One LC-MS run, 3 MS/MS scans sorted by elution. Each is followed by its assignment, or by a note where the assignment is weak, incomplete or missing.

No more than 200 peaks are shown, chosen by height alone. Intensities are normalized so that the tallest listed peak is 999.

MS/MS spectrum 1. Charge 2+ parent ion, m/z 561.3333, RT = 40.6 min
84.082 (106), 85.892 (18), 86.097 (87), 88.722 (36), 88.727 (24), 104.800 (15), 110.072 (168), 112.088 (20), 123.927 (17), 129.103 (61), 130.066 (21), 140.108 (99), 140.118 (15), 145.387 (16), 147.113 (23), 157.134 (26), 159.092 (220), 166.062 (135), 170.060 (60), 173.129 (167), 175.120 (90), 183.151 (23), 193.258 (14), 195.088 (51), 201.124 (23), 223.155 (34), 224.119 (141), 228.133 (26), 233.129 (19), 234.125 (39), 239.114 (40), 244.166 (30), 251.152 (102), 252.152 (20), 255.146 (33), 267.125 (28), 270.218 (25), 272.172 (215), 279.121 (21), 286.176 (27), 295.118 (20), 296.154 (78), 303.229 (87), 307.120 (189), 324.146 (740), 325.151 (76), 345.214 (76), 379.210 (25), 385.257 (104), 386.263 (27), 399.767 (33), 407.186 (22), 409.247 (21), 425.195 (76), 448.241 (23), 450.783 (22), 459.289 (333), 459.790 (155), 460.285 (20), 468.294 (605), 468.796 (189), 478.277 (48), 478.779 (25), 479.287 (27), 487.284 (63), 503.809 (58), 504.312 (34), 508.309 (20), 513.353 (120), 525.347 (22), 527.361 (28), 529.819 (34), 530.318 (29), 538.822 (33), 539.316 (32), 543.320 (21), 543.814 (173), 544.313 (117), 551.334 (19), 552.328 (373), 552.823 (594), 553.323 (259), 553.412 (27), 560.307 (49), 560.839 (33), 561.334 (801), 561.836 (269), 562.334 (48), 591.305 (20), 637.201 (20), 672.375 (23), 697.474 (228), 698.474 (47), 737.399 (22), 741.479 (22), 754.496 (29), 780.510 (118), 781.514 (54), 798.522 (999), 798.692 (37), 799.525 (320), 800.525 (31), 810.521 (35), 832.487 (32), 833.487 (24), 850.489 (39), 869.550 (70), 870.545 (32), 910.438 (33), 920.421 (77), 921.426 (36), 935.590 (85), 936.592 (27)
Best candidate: WHTK(+56.03)KLPR
Conf.: probable
Theoretical neutral mass: 1120.6505 Da
Precursor mass error: +1.3 ppm
Bond coverage: 7 of 7
Ion assignments:
ion	m/z
y6	798.522
precursor++	561.334
b2	324.146
y7++	468.294
precursor-NH3++	552.823
precursor-H2O++	552.328
y7-H2O++	459.289
y6 iso1	799.525
precursor++ iso1	561.836
precursor-NH3++ iso1	553.323
y5	697.474
imm(W)	159.092
y2	272.172
y7++ iso1	468.796
imm(H)	110.072
y7-H2O++ iso1	459.790
y4	513.353
y6-H2O	780.510
imm(K-NH3)	84.082
y3	385.257
y1	175.120
imm(L/I)	86.097
y7	935.590
a2	296.154
b3	425.195
b2 iso1	325.151
y6-H2O iso1	781.514
precursor++ iso2	562.334
y5 iso1	698.474
int. HT	239.114
b6	850.489
y2-NH3	255.146
y6++	399.767
b6-H2O	832.487
y6 iso2	800.525
int. TK(+56.03)KL	527.361
y3 iso1	386.263
int. TK(+56.03)	286.176
y7 iso1	936.592
b6-H2O iso1	833.487
b3-H2O	407.186
b4-H2O	591.305
imm(R-NH3)	112.088
int. HTK(+56.03)K	551.334

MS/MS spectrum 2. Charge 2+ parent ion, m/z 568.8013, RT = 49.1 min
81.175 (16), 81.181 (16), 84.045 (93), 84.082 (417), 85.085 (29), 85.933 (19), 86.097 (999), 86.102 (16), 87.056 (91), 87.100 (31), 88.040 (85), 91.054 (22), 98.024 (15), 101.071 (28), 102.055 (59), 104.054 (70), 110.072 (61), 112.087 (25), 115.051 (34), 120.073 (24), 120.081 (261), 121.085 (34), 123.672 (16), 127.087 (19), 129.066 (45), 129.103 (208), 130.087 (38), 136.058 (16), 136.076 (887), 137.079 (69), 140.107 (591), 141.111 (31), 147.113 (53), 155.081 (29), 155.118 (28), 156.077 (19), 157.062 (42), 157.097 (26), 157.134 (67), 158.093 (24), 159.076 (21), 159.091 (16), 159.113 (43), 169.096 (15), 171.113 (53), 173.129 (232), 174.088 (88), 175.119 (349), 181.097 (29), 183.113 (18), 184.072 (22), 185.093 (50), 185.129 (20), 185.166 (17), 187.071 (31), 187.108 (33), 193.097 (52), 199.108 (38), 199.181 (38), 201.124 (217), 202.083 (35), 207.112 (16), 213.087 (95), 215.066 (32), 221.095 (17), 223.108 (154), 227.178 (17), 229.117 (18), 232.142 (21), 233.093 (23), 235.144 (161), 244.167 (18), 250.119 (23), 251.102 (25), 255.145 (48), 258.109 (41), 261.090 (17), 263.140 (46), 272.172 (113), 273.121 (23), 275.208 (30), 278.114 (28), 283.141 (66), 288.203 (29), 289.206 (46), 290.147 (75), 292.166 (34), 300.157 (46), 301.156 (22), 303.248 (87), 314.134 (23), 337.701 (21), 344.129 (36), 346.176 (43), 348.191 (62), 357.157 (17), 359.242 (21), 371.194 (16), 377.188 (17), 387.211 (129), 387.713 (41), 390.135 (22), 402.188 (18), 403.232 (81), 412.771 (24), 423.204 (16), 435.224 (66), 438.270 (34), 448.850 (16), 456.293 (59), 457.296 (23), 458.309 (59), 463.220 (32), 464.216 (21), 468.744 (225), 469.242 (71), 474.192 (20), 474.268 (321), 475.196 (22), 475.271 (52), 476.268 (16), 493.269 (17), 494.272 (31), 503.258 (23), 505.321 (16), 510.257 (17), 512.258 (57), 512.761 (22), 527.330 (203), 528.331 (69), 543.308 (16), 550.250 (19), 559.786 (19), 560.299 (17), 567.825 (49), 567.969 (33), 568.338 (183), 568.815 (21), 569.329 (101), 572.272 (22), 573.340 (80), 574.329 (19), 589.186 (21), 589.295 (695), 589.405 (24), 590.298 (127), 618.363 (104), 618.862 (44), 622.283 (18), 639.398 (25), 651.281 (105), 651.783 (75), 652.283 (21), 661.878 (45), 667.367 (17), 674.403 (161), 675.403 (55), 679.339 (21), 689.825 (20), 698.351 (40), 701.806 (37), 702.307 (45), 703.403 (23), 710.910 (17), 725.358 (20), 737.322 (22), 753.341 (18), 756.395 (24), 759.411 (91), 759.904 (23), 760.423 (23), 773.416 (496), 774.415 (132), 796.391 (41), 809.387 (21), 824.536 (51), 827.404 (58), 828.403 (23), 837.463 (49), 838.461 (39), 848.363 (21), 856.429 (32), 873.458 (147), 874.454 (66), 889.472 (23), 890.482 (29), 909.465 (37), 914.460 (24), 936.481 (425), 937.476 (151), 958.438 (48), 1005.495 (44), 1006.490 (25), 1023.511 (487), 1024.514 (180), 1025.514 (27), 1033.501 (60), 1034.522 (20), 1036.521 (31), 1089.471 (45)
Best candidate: ISYK(+56.03)DALDR
Conf.: probable
Theoretical neutral mass: 1135.5873 Da
Precursor mass error: +0.6 ppm
Bond coverage: 8 of 8
Taxon: Homo sapiens
Ion assignments:
ion	m/z
imm(L/I)	86.097
imm(Y)	136.076
y5	589.295
y6	773.416
y8	1023.511
y7	936.481
y1	175.119
y4	474.268
a2	173.129
y7++	468.744
b2	201.124
y8 iso1	1024.514
int. SY-CO	223.108
y6 iso1	774.415
y6++	387.211
y5 iso1	590.298
imm(D)	88.040
y3	403.232
y2	290.147
y7++ iso1	469.242
imm(Y) iso1	137.079
int. AL-CO	157.134
int. SYK(+56.03)	435.224
int. YK(+56.03)	348.191
y8++	512.258
y4 iso1	475.271
int. K(+56.03)D	300.157
y8-H2O	1005.495
b3-H2O	346.176
y6++ iso1	387.713
int. YK(+56.03)D	463.220
int. DA	187.071
imm(L/I) iso1	87.100
y8 iso2	1025.514
imm(R-NH3)	112.087
int. SY	251.102
y8-H2O iso1	1006.490
y6-NH3	756.395
y1-NH3	158.093
y2-NH3	273.121
int. SY-H2O	233.093
y8-H2O++	503.258
y8++ iso1	512.761
y5-NH3	572.272
int. DA-CO	159.076
int. AL	185.129
int. SYK(+56.03)D	550.250
int. LD	229.117
b2-H2O	183.113
int. K(+56.03)DA	371.194

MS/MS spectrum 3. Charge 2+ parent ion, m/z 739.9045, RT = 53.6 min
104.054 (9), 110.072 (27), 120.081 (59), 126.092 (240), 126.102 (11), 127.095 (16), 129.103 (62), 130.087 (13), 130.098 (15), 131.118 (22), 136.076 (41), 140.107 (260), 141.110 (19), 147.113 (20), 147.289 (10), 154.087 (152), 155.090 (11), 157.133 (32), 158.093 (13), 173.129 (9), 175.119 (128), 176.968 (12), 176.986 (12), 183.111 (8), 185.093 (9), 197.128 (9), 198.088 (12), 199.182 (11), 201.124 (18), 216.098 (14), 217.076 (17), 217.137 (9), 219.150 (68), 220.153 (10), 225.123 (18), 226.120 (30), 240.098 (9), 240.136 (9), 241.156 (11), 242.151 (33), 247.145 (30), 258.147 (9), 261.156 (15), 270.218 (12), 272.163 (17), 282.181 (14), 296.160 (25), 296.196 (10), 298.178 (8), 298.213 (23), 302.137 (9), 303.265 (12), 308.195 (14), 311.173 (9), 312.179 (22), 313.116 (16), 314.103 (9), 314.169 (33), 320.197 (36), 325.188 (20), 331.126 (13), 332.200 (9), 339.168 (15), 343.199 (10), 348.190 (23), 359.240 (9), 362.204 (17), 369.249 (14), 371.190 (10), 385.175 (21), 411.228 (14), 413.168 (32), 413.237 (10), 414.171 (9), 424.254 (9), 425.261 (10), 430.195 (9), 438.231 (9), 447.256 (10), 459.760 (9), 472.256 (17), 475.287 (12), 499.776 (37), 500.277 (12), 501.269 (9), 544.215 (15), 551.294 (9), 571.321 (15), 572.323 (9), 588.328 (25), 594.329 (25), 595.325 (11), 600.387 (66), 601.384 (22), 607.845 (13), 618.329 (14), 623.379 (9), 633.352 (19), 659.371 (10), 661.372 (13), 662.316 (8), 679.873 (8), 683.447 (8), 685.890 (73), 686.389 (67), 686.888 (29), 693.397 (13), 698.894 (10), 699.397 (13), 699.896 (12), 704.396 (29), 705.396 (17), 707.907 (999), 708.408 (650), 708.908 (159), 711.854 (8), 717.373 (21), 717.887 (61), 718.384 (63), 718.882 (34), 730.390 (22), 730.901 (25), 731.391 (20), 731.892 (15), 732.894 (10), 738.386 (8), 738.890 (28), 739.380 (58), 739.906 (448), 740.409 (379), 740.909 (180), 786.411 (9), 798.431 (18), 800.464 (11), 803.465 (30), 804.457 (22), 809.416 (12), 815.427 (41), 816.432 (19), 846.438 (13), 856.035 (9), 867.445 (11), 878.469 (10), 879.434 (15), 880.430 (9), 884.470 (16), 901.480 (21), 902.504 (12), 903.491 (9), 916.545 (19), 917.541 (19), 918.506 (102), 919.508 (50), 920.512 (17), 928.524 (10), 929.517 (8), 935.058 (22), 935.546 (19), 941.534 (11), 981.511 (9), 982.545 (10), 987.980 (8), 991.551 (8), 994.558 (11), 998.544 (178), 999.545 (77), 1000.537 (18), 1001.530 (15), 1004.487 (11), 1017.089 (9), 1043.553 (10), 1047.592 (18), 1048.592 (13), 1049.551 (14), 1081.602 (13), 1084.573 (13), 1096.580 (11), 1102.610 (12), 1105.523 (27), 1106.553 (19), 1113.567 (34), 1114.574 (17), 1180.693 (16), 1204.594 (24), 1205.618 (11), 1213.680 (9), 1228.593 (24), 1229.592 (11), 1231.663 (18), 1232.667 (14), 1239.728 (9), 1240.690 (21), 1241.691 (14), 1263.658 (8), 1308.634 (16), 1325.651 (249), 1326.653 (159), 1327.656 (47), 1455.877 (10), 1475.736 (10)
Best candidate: FVEK(+56.03)PQVFVSNK at M+1
Conf.: uncertain
Ion assignments:
ion	m/z
y8	918.506
a2	219.150
y1-H2O	129.103
imm(F)	120.081
y8 iso1	919.508
b2	247.145
y5	594.329
precursor-NH3++	730.901
y3	348.190
precursor-H2O++	730.390
y8-NH3	901.480
y1	147.113
y10	1231.663
y8 iso2	920.512
y2	261.156
y10 iso1	1232.667
y7++	411.228
y6	693.397
y1-NH3	130.087
y9	1102.610
y4	447.256
a2 iso1	220.153
y10-H2O	1213.680
y8++	459.760

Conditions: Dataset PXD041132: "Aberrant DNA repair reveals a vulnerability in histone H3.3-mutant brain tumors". Sampled organism(s): Homo sapiens. Sample conditions: strain: U2OS; material: cells (histone gel bands from total extract). enzyme=trypsin. Fragmentation by HCD; spectra measured on Q Exactive HF.